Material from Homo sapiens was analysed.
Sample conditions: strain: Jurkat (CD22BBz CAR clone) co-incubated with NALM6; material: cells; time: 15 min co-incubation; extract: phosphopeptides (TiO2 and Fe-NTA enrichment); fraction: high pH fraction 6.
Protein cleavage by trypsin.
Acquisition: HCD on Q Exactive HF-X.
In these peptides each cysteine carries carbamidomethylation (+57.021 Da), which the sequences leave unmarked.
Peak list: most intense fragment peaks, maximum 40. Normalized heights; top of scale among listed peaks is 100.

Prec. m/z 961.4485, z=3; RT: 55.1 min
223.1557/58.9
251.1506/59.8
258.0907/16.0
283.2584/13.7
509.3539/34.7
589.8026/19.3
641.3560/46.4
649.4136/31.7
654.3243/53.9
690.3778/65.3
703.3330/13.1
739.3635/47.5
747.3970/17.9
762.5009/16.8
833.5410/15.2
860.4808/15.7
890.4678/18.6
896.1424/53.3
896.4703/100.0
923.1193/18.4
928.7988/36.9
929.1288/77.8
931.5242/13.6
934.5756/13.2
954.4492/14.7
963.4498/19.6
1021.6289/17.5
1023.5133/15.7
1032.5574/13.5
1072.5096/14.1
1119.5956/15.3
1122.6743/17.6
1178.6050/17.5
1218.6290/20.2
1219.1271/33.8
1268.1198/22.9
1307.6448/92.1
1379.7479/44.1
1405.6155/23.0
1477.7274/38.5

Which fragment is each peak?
[(283.2584, "y2 +K[+4.0251]K[+4.0251]"), (509.3539, "y4 +PE"), (747.3970, "y6 +AS[+79.9663]"), (860.4808, "y7 +I"), (931.5242, "y8 +A"), (1032.5574, "y9 +T"), (1119.5956, "y10 +S"), (1477.7274, "y13 +PCT"), (739.3635, "y13²⁺"), (251.1506, "b2 +HI"), (641.3560, "b5 +K[+4.0251]EE"), (1405.6155, "b11"), (649.4136, "y6-H3PO4"), (762.5009, "y7-H3PO4"), (833.5410, "y8-H3PO4"), (934.5756, "y9-H3PO4"), (1021.6289, "y10-H3PO4"), (1122.6743, "y11-H3PO4"), (1379.7479, "y13-H3PO4"), (690.3778, "y13-H3PO4²⁺"), (1072.5096, "y19-H3PO4²⁺"), (1178.6050, "b10-H3PO4"), (589.8026, "b10-H3PO4²⁺"), (1307.6448, "b11-H3PO4"), (654.3243, "b11-H3PO4²⁺"), (223.1557, "a2"), (928.7988, "precursor-H3PO4³⁺"), (258.0907, "internal-PC"), (929.1288, "precursor-H3PO4³⁺ iso1")]

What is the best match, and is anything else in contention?
- HIK[+4.0251]EEPLS[+79.9663]EEEPCTSTAIAS[+79.9663]PEK[+4.0251]K[+4.0251]	99%

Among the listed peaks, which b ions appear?
b2, b5 and b11.

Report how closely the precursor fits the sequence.
Calculated m/z: 961.4488; error: -0.4 ppm.

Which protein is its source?
Nucleolar protein 58 (NOP58, Q9Y2X3), residues 495 to 518.

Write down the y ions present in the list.
y2, y4, y6, y7, y8, y9, y10 and y13.